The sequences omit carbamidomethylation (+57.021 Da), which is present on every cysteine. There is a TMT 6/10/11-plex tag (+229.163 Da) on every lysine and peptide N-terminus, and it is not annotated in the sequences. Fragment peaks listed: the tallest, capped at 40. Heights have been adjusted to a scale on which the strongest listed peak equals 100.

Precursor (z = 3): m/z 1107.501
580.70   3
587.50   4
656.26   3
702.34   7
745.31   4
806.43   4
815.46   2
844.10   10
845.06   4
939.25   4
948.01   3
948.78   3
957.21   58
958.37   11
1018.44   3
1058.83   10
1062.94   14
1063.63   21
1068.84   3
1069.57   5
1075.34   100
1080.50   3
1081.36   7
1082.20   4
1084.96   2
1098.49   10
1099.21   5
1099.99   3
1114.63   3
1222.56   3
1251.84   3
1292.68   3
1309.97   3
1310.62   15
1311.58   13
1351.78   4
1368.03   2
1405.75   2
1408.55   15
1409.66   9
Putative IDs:
1. ELDDISLT[Phospho]PDPEPTHEDPNYLMANER (confidence 0.55)
2. ELDDIS[Phospho]LTPDPEPTHEDPNYLMANER (confidence 0.30)
The doubt is over which residue is modified.
Neutral mass: 3319.481 Da
What each peak is for the first candidate:
580.70   3 (?)
587.50   4 (b3+)
656.26   3 (?)
702.34   7 (b4+)
745.31   4 (?)
806.43   4 (?)
815.46   2 (b5+)
844.10   10 (y14++)
845.06   4 (?)
939.25   4 (?)
948.01   3 (?)
948.78   3 (?)
957.21   58 (y16++)
958.37   11 (?)
1018.44   3 (?)
1058.83   10 (b17-H3PO4++)
1062.94   14 (y18++)
1063.63   21 (?)
1068.84   3 (?)
1069.57   5 (?)
1075.34   100 (?)
1080.50   3 (?)
1081.36   7 (?)
1082.20   4 (?)
1084.96   2 (?)
1098.49   10 (b17-H2O++ or b8-H3PO4+)
1099.21   5 (?)
1099.99   3 (?)
1114.63   3 (?)
1222.56   3 (y10+)
1251.84   3 (?)
1292.68   3 (?)
1309.97   3 (?)
1310.62   15 (?)
1311.58   13 (?)
1351.78   4 (?)
1368.03   2 (?)
1405.75   2 (?)
1408.55   15 (b10+)
1409.66   9 (b10+ M+1)

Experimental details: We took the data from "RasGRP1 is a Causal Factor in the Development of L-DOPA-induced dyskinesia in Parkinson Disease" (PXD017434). Source organism: Mus musculus. Conditions of this sample: material: striatum; treatment: L-DOPA; extract: phosphopeptide enrichment (Fe-NTA). Protease for the digest: trypsin. Spectra from Orbitrap Fusion, fragmentation method CID. Fragment tolerance: 0.5 m/z.